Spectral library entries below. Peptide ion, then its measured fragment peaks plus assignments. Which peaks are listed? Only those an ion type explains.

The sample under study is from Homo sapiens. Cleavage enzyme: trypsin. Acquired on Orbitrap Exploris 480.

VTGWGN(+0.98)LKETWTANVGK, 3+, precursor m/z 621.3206
  102.055,60 = imm E
  129.102,999 = y1-H2O
  130.086,115 = y1-NH3
  147.113,219 = y1
  159.076,74 = int TG
  159.091,620 = imm W
  173.128,917 = a2
  183.112,147 = b2-H2O
  186.124,135 = y2-H2O
  201.123,450 = b2
  204.134,533 = y2
  216.114,163 = int GW-CO
  230.150,101 = a3
  240.133,184 = b3-H2O
  244.110,170 = int GW
  258.144,90 = b3
  303.203,214 = y3
  389.182,135 = int TWT
  417.243,180 = y4
  488.282,168 = y5
  501.242,102 = b5
  567.301,133 = y10²⁺
  589.328,231 = y6
  623.842,190 = y11²⁺
  681.359,104 = y12²⁺
  700.857,59 = y13-H2O²⁺
  709.864,259 = y13²⁺
  775.403,170 = y7
  802.911,98 = y14²⁺
  831.417,261 = y15²⁺
  859.440,70 = y8-NH3
  876.459,214 = y8
  881.946,139 = y16²⁺
  882.442,184 = y16²⁺ 13C
  1005.503,351 = y9
  1116.559,87 = y10-NH3
  1133.595,188 = y10
  1246.676,109 = y11
  1418.740,71 = y13
ID confidence: 0.99